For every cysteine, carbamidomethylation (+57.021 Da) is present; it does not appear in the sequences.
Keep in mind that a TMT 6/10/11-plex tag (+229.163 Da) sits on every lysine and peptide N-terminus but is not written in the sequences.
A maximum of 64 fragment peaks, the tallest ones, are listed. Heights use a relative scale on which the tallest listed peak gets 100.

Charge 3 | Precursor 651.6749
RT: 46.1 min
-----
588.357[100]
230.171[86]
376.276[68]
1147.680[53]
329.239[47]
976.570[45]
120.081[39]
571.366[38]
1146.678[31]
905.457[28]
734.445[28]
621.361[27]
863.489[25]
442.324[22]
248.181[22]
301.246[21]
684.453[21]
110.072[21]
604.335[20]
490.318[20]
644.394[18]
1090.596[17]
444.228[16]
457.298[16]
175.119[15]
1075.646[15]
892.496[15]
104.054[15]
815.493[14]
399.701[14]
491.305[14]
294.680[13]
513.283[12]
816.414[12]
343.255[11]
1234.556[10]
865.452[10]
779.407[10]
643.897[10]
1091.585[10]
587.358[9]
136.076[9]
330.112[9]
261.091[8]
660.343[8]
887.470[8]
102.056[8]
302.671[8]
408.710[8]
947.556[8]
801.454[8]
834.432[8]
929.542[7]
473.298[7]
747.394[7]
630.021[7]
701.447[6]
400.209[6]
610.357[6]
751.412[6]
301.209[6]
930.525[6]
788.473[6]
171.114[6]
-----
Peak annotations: y(1) = 376.276, y(2) = 491.305, y(3) = 588.357, y(3)^2+ = 294.680, y(4) = 701.447, y(5) = 788.473, b(1) = 301.209, b(3) = 513.283, b(4) = 660.343, b(5) = 747.394, b(6) = 834.432, b(7) = 905.457, y(2)-H2O = 473.298, b(6)-H2O = 816.414, b(10)-H2O = 1234.556, E immonium = 102.056, M immonium = 104.054, F immonium = 120.081, intact tag = 230.171
Ranked matches:
* APDFSSAMESLPDK | 99%
Molecular formula: C80[13C]8H139N17[15N]2O28S
Mass error: +3.2 ppm
Share of listed intensity explained: 38%
Backbone bonds with an ion: 11 of 13
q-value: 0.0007
From protein: Apolipoprotein C-I (Apoc1, P19939)
Residues: 27-40
Neutral mass: 1952.003 Da
Termini: one end was not made by the enzyme
Order not shown by the fragments: P2-D3, M8-E9

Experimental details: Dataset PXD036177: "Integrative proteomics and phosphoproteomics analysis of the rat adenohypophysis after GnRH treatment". The sample analysed here came from Rattus norvegicus. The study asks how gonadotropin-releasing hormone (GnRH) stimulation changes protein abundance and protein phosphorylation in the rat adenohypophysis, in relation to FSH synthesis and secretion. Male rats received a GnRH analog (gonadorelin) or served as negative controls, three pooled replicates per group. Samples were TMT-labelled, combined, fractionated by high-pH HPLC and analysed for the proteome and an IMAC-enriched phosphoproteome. The sample: material: adenohypophysis; multiplexed conditions: negative control and GnRH (gonadorelin) treated. Digestion enzyme: trypsin. Instrument = Q Exactive HF; fragmentation = HCD.